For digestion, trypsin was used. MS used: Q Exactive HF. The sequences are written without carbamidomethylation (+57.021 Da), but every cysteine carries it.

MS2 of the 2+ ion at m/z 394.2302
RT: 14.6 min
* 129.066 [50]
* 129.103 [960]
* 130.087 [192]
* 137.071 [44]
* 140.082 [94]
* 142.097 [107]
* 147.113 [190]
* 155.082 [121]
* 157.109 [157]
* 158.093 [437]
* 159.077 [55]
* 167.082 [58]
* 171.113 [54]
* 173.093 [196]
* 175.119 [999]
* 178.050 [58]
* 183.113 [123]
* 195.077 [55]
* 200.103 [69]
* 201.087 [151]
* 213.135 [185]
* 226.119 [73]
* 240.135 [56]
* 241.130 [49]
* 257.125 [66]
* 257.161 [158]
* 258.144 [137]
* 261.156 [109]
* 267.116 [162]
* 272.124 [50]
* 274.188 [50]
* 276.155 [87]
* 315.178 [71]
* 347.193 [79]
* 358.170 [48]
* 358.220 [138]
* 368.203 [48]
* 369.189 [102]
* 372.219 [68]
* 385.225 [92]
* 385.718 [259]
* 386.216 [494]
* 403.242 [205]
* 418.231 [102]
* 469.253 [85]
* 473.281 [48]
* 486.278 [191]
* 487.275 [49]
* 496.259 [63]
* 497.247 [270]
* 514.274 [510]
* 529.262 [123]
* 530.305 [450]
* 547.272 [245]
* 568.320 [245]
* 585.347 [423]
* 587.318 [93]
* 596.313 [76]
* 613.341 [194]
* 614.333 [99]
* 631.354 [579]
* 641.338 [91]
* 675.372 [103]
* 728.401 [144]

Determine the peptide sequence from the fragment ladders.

For the precursor at m/z 394.2302 in charge state 2+, the neutral mass is 786.446 Da.

Reading the y ions from the C-terminus, with water plus a proton (19.018) as the start:
y1 175.119: +156.101 = R
y2 274.188: +99.069 = V
y4 473.281: +199.093 = a gap that may be A + Q (this step gives no order)
y5 530.305: +57.024 = G
y6 631.354: +101.049 = T
The gap from the last y ion to the whole peptide (MH+) is 156.10, which corresponds to R

We read the b series from the N-terminus, starting from a proton (1.007):
b ion 315.178: +314.171 = a gap that may be K + W (this step gives no order)
b ion 386.216: +71.038 = A
b ion 514.274: +128.058 = Q
b ion 613.341: +99.067 = V
Remaining mass between the last b ion and MH+ - H2O: 156.10 = R

For the matched peptide, RTGAQVR, the calculated mass is 786.446 Da.

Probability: 0.99
Fragment ions:
* 129.07 = int GA
* 157.11 = y(1)-H2O
* 158.09 = y(1)-NH3
* 159.08 = int TG
* 175.12 = y(1)
* 200.10 = int AQ
* 241.13 = b(2)-NH3
* 257.13 = int GAQ
* 257.16 = y(2)-NH3
* 274.19 = y(2)
* 315.18 = b(3)
* 358.17 = int TGAQ
* 358.22 = a(4)
* 368.20 = b(4)-H2O
* 369.19 = b(4)-NH3
* 385.23 = precursor-H2O 2+
* 385.72 = precursor-NH3 2+
* 386.22 = b(4)
* 473.28 = y(4)
* 486.28 = a(5)
* 496.26 = b(5)-H2O
* 497.25 = b(5)-NH3
* 514.27 = b(5)
* 530.31 = y(5)
* 585.35 = a(6)
* 596.31 = b(6)-NH3
* 613.34 = b(6)
* 631.35 = y(6)